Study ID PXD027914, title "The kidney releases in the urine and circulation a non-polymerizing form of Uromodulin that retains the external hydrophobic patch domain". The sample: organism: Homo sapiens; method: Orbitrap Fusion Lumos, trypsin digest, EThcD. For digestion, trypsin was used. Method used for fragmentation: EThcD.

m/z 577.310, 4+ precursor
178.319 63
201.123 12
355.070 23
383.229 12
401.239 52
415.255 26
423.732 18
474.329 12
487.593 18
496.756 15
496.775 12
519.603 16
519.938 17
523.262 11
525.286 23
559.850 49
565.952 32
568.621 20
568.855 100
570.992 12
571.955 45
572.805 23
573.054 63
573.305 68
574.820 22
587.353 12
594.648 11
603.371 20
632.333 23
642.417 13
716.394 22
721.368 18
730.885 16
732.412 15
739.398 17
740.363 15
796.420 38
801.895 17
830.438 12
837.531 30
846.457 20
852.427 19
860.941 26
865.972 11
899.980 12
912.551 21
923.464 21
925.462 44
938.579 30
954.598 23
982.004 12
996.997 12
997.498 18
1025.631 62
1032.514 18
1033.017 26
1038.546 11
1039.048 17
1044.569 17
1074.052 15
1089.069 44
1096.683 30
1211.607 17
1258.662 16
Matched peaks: 474.329 = y(4), 603.371 = y(5), 732.412 = y(6), 846.457 = y(7), 423.732 = y(7)++, 716.394 = z(6), 830.438 = z(7), 1044.569 = z(9), 1258.662 = z(11), 923.464 = z(17)++, 996.997 = z(18)++, 1032.514 = z(19)++, 587.353 = b(6), 730.885 = b(14)++, 487.593 = b(14)+++, 852.427 = b(16)++, 568.621 = b(16)+++, 496.775 = c(9)++, 525.286 = c(10)++, 574.820 = c(11)++, 632.333 = c(12)++, 739.398 = c(14)++, 796.420 = c(15)++, 860.941 = c(16)++, 925.462 = c(17)++, 982.004 = c(18)++, 1038.546 = c(19)++, 1089.069 = c(20)++, 572.805 = precursor-H2O++++, 573.054 = precursor-NH3++++, 573.305 = precursor-NH3++++ M+1, 997.498 = z(18)++ M+1, 1033.017 = z(19)++ M+1, 1039.048 = c(19)++ M+1
Leading candidate: LLAFAAHNHGVDLTNEELLTK (prob. 99%)
Mods: none; Elemental formula: C103H164N28O32; Monoisotopic mass: 2305.2066 Da; Share of listed intensity explained: 49%; Backbone bonds with an ion: 15 of 20; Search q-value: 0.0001; Order not fixed by the main ion series: H7-H9, L13-T14